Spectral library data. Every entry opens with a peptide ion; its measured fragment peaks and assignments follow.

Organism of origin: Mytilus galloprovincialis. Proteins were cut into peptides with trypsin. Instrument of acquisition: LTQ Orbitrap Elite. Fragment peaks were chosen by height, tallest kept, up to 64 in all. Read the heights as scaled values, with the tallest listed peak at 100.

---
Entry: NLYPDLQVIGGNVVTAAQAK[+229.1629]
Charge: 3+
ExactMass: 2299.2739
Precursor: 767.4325
x: [261.268, 257.255, 253.241, 230.170, 200.139, 376.275, 110.071, 136.076, 818.493, 553.297, 447.312, 575.372, 646.407, 228.134, 454.229, 391.197, 326.171, 120.081, 717.445, 349.230, 213.086, 1891.119, 1975.087, 894.468, 1698.527, 773.441, 716.359, 183.113, 1996.206, 918.564, 917.550, 1532.292, 1520.170, 1011.605, 201.123, 536.271, 993.528, 801.457, 248.180, 798.460, 804.422, 101.070, 837.358, 615.579, 672.582, 849.854, 909.566, 661.657, 1184.259, 558.346, 1211.211, 997.702, 1009.779, 200.102, 159.091, 184.267, 666.380, 876.572, 102.055, 255.248, 254.150, 176.159, 602.496, 888.632]
abundance: [100, 68, 66, 50, 41, 39, 34, 33, 31, 28, 25, 23, 21, 19, 16, 15, 13, 13, 13, 13, 12, 10, 9, 9, 9, 8, 8, 8, 7, 7, 7, 7, 7, 7, 7, 7, 7, 7, 6, 6, 6, 6, 6, 6, 6, 6, 6, 6, 6, 6, 5, 5, 5, 5, 5, 5, 5, 5, 5, 5, 5, 5, 5, 5]
annotation: [null, null, null, "intact tag", "a2", "y1", null, "imm. Y", "y6", "int. PDLQV", "y2", "y3", "y4", "b2", "int. PDLQ", "b3", "int. PDL", null, "y5", null, null, null, null, null, null, null, "b6", null, null, null, null, null, null, null, null, null, null, null, null, null, null, "imm. Q", null, null, null, null, null, null, null, "y3-17", null, null, null, null, null, null, "int. PDLQVI", null, null, null, null, null, null, null]
Probability correct: 99%

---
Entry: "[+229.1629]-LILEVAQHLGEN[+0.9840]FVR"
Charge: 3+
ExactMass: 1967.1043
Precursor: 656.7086
x: [698.465, 110.071, 421.255, 835.428, 868.566, 722.349, 456.338, 797.532, 1651.519, 1834.194, 536.282, 569.423, 1885.727, 1961.561, 1360.479, 1832.474, 1457.145, 1847.756, 343.254, 960.369, 1821.251, 1506.083, 1482.792, 1406.777, 175.119, 1158.601, 1147.575, 223.155, 1455.058, 362.819, 1344.628, 1000.360, 1411.513, 1138.829, 972.485, 1511.057, 1285.552, 221.264, 1098.958, 259.274, 876.751, 914.077, 359.993, 906.730, 641.201, 837.507, 180.201, 691.418, 869.770, 880.895, 230.170, 682.960, 653.252, 713.184, 754.839, 206.141, 605.685, 217.930, 262.230, 243.837, 431.775, 398.727, 459.971, 645.192]
abundance: [100, 93, 58, 54, 53, 49, 43, 36, 25, 24, 24, 24, 24, 22, 22, 22, 22, 20, 20, 20, 19, 19, 19, 18, 18, 18, 17, 17, 17, 16, 16, 16, 16, 16, 15, 15, 15, 15, 15, 15, 14, 14, 14, 13, 13, 13, 13, 13, 12, 12, 12, 12, 12, 12, 12, 12, 12, 12, 12, 12, 11, 11, 11, 11]
annotation: ["b4", "imm. H", "y3", "y7", "b6", "y6", "b2", "b5", null, null, "y4", "b3", null, null, null, null, null, null, "b1", null, null, null, null, null, "y1", null, null, null, null, null, null, null, null, null, "y8", null, null, null, null, null, null, null, null, null, null, null, null, null, null, null, "intact tag", null, null, null, null, null, null, null, null, null, null, null, null, null]
Probability correct: 99%

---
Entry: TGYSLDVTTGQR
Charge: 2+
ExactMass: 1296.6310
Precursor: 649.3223
x: [136.076, 976.506, 776.390, 661.362, 889.472, 562.293, 257.255, 259.275, 1140.577, 253.242, 175.119, 230.170, 251.103, 159.076, 316.151, 173.128, 1139.571, 461.248, 193.097, 201.123, 326.146, 343.173, 391.161, 322.140, 360.200, 308.124, 444.220, 223.107, 958.493, 371.167, 376.275, 158.092, 1068.533, 290.114, 409.171, 298.140, 473.329, 759.366, 617.333, 187.108, 1143.590, 286.152, 845.442, 1196.583, 932.477, 221.092, 545.268, 233.092, 304.128, 758.377, 215.102, 732.360, 269.124, 793.389, 871.462, 427.193, 399.186, 872.453, 518.265, 1122.542, 987.486, 303.177, 227.139, 119.049]
abundance: [100, 48, 45, 37, 27, 23, 21, 21, 20, 16, 12, 11, 9, 9, 9, 8, 7, 6, 6, 5, 5, 5, 4, 4, 4, 4, 4, 4, 4, 3, 3, 3, 3, 3, 3, 3, 3, 3, 3, 3, 2, 2, 2, 2, 2, 2, 2, 2, 2, 2, 2, 2, 2, 2, 2, 2, 2, 2, 2, 1, 1, 1, 1, 1]
annotation: ["imm. Y", "y9", "y7", "y6", "y8", "y5", null, null, null, null, "y1", null, "int. YS", "b2", "int. SLD", "int. SL-28", "y10", "y4", "int. GY-28", "int. SL", null, "y3-17", "b4-18", "b3", "y3", "int. GYS", "y4-17", "int. YS-28", "y9-18", null, null, "y1-17", null, "int. GYS-18", "b4", "int. SLD-18", null, "y7-17", null, "int. DV-28", null, "y2-17", null, "y11", null, "int. GY", "y5-17", "int. YS-18", "b3-18", "y7-18", "int. DV", null, null, null, "y8-18", null, null, "y8-17", null, "y10-17", null, "y2", null, null]
Probability correct: 99%